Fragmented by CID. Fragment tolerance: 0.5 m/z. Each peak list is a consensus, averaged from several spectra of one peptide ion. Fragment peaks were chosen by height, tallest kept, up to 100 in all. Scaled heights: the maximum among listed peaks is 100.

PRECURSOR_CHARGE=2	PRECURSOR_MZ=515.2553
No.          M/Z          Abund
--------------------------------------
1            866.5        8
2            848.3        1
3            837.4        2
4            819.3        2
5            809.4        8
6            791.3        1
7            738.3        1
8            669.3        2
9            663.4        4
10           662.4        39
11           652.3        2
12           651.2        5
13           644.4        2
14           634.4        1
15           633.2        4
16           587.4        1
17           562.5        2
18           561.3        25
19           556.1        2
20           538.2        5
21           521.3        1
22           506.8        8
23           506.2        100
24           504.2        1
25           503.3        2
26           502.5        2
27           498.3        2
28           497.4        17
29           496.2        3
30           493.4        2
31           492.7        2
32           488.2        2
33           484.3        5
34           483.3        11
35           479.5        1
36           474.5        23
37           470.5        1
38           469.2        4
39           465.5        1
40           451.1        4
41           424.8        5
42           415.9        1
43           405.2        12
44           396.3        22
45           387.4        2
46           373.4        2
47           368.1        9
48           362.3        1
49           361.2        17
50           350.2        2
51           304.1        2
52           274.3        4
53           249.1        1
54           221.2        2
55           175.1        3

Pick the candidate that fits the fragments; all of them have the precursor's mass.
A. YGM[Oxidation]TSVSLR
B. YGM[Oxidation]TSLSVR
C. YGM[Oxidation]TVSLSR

B, i.e. YGM[Oxidation]TSLSVR.

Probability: 99%
Peak identities: precursor-H2O++ at 506.2, y6+ at 662.4, y5+ at 561.3, y4+ at 474.5, y7-H2O++ at 396.3, y3+ at 361.2, y7++ at 405.2, b3+ at 368.1, y8+ at 866.5, y7+ at 809.4, b5-H2O+ at 538.2, b6-H2O+ at 651.2, y8-H2O++ at 424.8, b4-H2O+ at 451.1, b4+ at 469.2, y6+ isotope at 663.4, y2+ at 274.3, y1+ at 175.1, y6-H2O+ at 644.4, b2+ at 221.2, b6-H2O+ isotope at 652.3, y3+ isotope at 362.3